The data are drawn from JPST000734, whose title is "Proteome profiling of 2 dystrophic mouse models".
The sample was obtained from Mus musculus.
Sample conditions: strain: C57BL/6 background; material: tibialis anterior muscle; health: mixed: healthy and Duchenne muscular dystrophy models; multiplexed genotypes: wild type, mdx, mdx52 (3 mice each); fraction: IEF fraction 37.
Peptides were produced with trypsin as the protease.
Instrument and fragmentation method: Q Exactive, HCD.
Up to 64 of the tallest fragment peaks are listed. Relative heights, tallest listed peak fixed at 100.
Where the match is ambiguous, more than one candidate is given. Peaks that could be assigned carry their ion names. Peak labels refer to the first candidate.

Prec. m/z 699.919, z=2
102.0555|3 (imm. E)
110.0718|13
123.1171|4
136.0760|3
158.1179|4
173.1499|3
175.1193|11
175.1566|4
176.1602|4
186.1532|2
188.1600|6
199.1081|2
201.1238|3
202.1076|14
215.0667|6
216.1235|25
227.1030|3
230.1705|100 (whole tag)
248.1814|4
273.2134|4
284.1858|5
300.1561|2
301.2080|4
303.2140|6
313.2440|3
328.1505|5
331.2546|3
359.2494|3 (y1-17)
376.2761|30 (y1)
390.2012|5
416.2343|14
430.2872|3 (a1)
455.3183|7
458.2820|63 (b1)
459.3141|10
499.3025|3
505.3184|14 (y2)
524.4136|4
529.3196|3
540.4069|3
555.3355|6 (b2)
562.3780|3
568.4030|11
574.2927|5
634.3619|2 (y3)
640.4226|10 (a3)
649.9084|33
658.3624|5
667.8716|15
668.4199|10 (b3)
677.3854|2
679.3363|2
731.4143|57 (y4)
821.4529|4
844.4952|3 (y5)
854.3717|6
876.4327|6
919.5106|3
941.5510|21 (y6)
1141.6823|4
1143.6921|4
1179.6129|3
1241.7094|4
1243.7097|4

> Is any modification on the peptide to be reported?
Yes. Modification list: a TMT 6/10/11-plex tag on the N-terminus, succinylation on K1 and a TMT 6/10/11-plex tag on K7.

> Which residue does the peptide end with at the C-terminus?
Lysine, i.e. K.

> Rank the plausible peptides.
(+229.16)-K(+100.02)PIPEEK(+229.16), 90%

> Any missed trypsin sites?
There are none.

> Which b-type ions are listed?
b1, b2 and b3.